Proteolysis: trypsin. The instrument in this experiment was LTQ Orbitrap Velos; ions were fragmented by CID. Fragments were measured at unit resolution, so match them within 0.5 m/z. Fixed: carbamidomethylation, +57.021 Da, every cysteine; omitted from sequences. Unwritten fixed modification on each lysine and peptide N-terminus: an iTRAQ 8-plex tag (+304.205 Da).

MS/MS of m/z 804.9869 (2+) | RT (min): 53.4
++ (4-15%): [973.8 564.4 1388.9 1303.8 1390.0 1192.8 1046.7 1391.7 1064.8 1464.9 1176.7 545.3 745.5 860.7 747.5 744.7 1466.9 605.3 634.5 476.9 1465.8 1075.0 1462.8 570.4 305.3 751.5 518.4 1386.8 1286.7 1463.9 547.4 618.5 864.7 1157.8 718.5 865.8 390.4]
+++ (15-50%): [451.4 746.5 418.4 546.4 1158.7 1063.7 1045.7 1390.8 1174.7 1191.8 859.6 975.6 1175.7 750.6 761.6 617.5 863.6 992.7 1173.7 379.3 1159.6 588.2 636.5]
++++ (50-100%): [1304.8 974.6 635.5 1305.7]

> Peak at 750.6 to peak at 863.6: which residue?
Between the peaks lies a gap of 113.0, matching leucine or isoleucine (L/I), for which the residue mass is 113.1.

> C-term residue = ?
Lysine, K.

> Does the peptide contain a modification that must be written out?
No, there is none to report.

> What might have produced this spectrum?
LQAEIDALK
Probability: 90%

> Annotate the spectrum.
390.4 = a1 | 418.4 = b1 | 451.4 = y1 | 518.4 = a2 | 546.4 = b2 | 564.4 = y2 | 617.5 = b3 | 635.5 = y3 | 636.5 = y3 iso1 | 718.5 = a4 | 746.5 = b4 | 747.5 = b4 iso1 | 750.6 = y4 | 751.5 = y4 iso1 | 859.6 = b5 | 860.7 = b5 iso1 | 863.6 = y5 | 864.7 = y5 iso1 | 974.6 = b6 | 992.7 = y6 | 1045.7 = b7 | 1063.7 = y7 | 1064.8 = y7 iso1 | 1158.7 = b8 | 1159.6 = b8 iso1 | 1174.7 = y8-NH3 | 1175.7 = y8-NH3 iso1 | 1191.8 = y8 | 1192.8 = y8 iso1

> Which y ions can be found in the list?
y1, y2, y3, y4, y5, y6, y7 and y8.